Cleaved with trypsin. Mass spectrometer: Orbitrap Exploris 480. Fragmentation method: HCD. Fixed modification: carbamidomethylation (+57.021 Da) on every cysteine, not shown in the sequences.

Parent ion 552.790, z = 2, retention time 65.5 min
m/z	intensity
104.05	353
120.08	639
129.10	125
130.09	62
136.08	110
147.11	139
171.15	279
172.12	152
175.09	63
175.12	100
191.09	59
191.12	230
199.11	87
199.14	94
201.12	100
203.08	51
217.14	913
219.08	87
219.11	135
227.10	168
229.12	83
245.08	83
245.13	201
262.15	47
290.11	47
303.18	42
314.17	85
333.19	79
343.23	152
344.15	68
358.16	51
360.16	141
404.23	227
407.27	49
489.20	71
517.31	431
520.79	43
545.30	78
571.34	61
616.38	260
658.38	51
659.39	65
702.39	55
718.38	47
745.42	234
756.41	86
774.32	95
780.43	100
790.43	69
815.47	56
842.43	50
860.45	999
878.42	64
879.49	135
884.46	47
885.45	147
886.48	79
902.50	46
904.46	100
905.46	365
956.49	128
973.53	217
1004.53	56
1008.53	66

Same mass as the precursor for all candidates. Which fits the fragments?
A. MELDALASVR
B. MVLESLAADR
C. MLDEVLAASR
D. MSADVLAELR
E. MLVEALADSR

C - MLDEVLAASR.

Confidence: 0.99
Marked peaks: 175.12: y1, 262.15: y2, 333.19: y3, 404.23: y4, 517.31: y5, 616.38: y6, 745.42: y7, 860.45: y8, 973.53: y9, 245.13: b2, 360.16: b3, 489.20: b4, 842.43: y8-H2O, 217.14: a2, 201.12: internal-LD-CO, 229.12: internal-LD, 245.08: internal-DE, 344.15: internal-DEV, 358.16: internal-LDE, 104.05: Imm-M